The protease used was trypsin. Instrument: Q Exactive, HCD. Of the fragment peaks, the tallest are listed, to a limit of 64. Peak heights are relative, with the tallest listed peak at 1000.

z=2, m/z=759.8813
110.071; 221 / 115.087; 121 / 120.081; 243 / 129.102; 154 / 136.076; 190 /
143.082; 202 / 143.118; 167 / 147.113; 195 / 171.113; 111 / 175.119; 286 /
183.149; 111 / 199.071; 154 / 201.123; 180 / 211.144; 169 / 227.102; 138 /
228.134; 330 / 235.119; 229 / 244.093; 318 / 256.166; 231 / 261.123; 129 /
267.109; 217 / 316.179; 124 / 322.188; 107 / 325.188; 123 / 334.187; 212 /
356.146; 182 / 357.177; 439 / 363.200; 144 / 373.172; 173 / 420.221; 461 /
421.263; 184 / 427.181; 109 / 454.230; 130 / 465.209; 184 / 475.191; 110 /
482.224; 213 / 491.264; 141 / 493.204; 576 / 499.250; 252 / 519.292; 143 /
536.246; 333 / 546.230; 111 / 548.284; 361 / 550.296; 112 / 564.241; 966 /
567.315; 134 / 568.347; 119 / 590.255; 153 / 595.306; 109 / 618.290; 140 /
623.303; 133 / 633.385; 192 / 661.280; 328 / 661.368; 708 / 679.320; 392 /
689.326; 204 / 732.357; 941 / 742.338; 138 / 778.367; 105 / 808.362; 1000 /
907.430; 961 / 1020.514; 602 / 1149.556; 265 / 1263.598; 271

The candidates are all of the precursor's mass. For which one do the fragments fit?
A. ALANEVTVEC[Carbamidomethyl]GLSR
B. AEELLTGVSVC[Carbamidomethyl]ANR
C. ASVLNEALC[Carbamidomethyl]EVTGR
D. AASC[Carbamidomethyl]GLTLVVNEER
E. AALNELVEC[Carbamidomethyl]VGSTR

Selected: E, AALNELVEC[Carbamidomethyl]VGSTR. Matched b and y fragment ions: 6 for A, 1 for B, 1 for C, 2 for D and 13 for E.

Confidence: confident
Peak annotations: y1 = 175.12, y3 = 363.20, y4 = 420.22, y5 = 519.29, y6 = 679.32, y7 = 808.36, y8 = 907.43, y9 = 1020.51, y10 = 1149.56, y11 = 1263.60, b2 = 143.08, b3 = 256.17, b5 = 499.25, y11-H2O^2 = 623.30, b5-NH3 = 482.22, b6-NH3 = 595.31, a2 = 115.09, LNE internal = 357.18